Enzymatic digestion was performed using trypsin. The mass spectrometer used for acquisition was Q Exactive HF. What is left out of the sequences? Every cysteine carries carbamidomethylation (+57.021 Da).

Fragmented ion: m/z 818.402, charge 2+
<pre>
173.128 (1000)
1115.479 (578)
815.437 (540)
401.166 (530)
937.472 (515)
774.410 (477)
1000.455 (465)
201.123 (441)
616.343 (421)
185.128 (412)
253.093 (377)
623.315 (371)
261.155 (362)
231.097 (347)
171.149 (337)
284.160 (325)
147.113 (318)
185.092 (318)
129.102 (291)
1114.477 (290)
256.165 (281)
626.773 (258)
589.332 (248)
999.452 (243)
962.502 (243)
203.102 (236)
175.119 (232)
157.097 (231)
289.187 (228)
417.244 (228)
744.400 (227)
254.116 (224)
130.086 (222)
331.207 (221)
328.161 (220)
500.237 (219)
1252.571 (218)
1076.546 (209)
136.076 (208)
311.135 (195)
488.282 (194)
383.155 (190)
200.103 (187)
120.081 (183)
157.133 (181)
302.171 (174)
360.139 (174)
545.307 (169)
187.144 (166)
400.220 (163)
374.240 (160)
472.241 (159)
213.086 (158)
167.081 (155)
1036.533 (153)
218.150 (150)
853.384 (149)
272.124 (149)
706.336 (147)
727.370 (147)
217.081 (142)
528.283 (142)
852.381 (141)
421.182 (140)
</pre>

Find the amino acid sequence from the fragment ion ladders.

Precursor (2+) at m/z 818.402: neutral mass 1634.789 Da.

Series: y; read from: C-terminus; start: water plus a proton (19.018):
y1 147.113: +128.095 = K
y2 218.150: +71.037 = A
y3 289.187: +71.037 = A
y4 417.244: +128.057 = Q
y5 545.307: +128.063 = Q
y6 616.343: +71.036 = A
y7 744.400: +128.057 = Q
y8 815.437: +71.037 = A
y9 962.502: +147.065 = F
y10 1076.546: +114.044 = N
MH+ minus the last y ion: 559.25 = a gap, not read here

b-ion series, N-terminus onward, starting at 1.007 (a proton):
b2 201.123: +200.116 = a gap that may be L/I + S, or T + V (this step gives no order)
b3 302.171: +101.048 = T

Across the two ladders, b 302.171 to the complement of y 1076.546: 258.09 = tentatively E + E

Combined: (200.116 Da)T(258.09 Da)NFAQAQQAAK. These steps give only the mass of each gap.

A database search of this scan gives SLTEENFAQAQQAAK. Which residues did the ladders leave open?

- SL: calculated 200.116, observed 200.116
- EE: calculated 258.085, observed 258.09
The peptide's calculated mass is 1634.790 Da.

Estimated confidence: almost certain, 99%
Annotation: {"120.081": "imm(F)", "129.102": "y1-H2O", "130.086": "y1-NH3", "147.113": "y1", "173.128": "a2", "201.123": "b2", "218.150": "y2", "284.160": "b3-H2O", "289.187": "y3", "302.171": "b3", "328.161": "internal QAQ", "360.139": "internal TEE", "400.220": "y4-NH3", "417.244": "y4", "545.307": "y5", "616.343": "y6", "727.370": "y7-NH3", "744.400": "y7", "815.437": "y8", "962.502": "y9", "1076.546": "y10"}
Probable co-eluting peptide: ITPAHDFNDYEVGR/2 at m/z 817.38, with y1 175.119, y3 331.207, y5 623.315, y7 852.381, y8 999.452, y9 1114.477